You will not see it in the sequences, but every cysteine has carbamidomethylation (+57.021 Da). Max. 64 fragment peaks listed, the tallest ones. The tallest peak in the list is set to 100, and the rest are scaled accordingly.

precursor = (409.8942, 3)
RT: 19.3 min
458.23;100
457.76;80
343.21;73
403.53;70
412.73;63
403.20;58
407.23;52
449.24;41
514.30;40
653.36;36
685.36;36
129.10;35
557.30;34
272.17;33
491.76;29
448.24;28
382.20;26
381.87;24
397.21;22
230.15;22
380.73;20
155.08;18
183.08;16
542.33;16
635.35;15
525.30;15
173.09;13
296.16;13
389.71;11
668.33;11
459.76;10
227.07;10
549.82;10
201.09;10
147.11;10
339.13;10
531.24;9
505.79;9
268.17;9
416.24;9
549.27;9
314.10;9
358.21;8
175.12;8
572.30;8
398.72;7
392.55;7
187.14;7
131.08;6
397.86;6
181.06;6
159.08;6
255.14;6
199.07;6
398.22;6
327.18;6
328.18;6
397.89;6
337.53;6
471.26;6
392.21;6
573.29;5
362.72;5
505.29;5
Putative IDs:
1) EALTKQVDAPR, 0.99
Modifications: none | Mass error: -0.9 ppm | Bonds covered: 10 of 10 | Observed mass: 1226.661 Da
Annotation: a2 = 173.09; y1 = 175.12; b2-H2O = 183.08; b2 = 201.09; internal-TK = 230.15; y2-NH3 = 255.14; y2 = 272.17; b3-H2O = 296.16; b6-H2O 2+ = 327.18; y3 = 343.21; internal-TKQ = 358.21; b4-H2O = 397.21; y7-NH3 2+ = 398.72; y7 2+ = 407.23; y8-NH3 2+ = 449.24; y8 2+ = 457.76; y4 = 458.23; internal-KQVD = 471.26; y9-H2O 2+ = 505.29; y9-NH3 2+ = 505.79; y9 2+ = 514.30; b5-H2O = 525.30; y10 2+ = 549.82; y5 = 557.30; b6-H2O = 653.36; y6-NH3 = 668.33; y6 = 685.36

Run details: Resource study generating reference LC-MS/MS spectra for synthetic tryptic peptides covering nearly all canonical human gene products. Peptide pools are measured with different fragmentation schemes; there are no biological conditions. Sample details: run type: standard. Fragmentation type: HCD. Source: synthetic peptides.